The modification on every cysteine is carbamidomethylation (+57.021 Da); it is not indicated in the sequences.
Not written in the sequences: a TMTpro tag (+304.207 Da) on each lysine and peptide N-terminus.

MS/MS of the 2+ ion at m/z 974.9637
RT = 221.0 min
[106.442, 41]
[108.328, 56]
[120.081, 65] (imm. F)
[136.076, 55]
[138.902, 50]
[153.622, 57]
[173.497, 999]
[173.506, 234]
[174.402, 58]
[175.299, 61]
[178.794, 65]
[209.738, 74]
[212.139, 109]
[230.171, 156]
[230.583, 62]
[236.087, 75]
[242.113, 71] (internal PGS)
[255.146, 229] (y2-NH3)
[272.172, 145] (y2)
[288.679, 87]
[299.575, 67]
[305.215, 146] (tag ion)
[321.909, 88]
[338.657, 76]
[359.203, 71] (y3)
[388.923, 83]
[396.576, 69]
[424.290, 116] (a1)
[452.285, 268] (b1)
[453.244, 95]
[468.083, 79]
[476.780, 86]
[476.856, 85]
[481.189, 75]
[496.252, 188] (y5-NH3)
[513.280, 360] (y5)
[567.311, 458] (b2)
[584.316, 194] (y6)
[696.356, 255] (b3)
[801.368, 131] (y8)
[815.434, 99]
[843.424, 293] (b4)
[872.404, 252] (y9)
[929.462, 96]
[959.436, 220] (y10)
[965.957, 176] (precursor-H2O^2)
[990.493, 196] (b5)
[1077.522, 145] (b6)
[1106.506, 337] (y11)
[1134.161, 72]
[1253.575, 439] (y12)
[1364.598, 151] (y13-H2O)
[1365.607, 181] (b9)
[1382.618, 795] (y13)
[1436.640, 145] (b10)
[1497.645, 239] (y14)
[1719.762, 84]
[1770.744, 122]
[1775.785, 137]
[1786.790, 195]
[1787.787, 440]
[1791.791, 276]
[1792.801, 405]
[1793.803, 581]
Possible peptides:
1. FDEFFSAGCAPGSPR (very high, 99%)
Modifications: only the fixed ones
Calculated monoisotopic mass: 1947.9110 Da
Precursor mass error: +1.0 ppm
Share of listed intensity explained: 53%
Backbone bonds with an ion: 11 of 14
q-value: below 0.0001
Species: Bos taurus
Observed mass: 1947.913 Da

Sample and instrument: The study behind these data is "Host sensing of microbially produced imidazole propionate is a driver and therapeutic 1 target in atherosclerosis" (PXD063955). Material from Mus musculus was analysed. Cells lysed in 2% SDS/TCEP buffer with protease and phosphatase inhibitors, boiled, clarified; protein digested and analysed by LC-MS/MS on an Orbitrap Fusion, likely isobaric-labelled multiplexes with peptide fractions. Digestion: trypsin. Setup: Orbitrap Fusion, HCD.